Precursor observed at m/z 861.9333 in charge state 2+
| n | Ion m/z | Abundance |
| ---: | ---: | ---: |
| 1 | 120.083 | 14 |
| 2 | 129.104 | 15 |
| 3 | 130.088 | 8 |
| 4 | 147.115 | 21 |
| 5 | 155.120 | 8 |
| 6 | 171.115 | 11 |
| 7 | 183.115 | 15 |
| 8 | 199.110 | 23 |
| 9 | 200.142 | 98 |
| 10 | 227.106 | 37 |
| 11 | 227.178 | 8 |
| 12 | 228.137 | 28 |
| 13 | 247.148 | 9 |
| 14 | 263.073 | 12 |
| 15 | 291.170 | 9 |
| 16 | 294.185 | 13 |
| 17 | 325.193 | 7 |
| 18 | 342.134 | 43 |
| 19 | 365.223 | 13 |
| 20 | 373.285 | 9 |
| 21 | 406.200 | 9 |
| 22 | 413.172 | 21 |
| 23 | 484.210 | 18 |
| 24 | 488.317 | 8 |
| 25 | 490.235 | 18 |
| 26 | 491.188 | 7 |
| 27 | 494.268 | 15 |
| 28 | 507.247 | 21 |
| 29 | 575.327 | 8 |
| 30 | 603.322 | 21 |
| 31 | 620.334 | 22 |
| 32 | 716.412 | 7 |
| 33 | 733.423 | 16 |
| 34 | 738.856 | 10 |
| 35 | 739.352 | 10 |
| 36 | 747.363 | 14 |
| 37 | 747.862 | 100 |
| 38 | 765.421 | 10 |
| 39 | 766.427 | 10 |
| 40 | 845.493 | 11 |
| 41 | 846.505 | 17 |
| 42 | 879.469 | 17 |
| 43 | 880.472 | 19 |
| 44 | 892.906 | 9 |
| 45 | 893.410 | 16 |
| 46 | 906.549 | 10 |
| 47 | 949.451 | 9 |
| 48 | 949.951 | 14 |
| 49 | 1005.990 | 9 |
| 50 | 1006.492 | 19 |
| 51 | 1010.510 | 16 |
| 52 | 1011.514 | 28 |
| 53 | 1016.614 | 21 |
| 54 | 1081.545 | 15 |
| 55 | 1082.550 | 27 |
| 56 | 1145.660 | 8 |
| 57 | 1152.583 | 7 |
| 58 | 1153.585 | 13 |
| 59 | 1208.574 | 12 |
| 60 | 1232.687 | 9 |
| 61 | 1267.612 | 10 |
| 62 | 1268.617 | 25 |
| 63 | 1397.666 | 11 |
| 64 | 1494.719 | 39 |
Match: LDM(ox)DSEGLLLLTDSGK
Reliability: 90%
Lower-ranked matches: n/a
Theoretical neutral mass: 1721.8393 Da | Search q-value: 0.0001
Assignments: y1 +K at 147.115 | y3 +SG at 291.170 | y4 +D at 406.200 | y5 +T at 507.247 | y6 +L at 620.334 | y7 +L at 733.423 | y8 +L at 846.505 | y10 +GL at 1016.614 | y11 +E at 1145.660 | y12 +S at 1232.687 | b4 at 491.188 | y1-H2O at 129.104 | y1-NH3 at 130.088
Apparently also in the isolation window: NLPEDAAMNSAIEAFK (2+, m/z 860.93): b2 at 228.137 | y2 at 294.185 | b3 at 325.193 | y3 at 365.223 | y4 at 494.268 | y7 at 765.421 | y8 at 879.469 | y9 at 1010.510 | y10 at 1081.545 | y11 at 1152.583 | y12 at 1267.612

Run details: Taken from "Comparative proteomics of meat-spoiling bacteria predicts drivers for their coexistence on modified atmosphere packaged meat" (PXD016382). The sample: material: bacterial cells; medium: meat simulation medium; time: exponential growth phase. The enzyme used for digestion was trypsin. Setup: Q Exactive HF-X, HCD.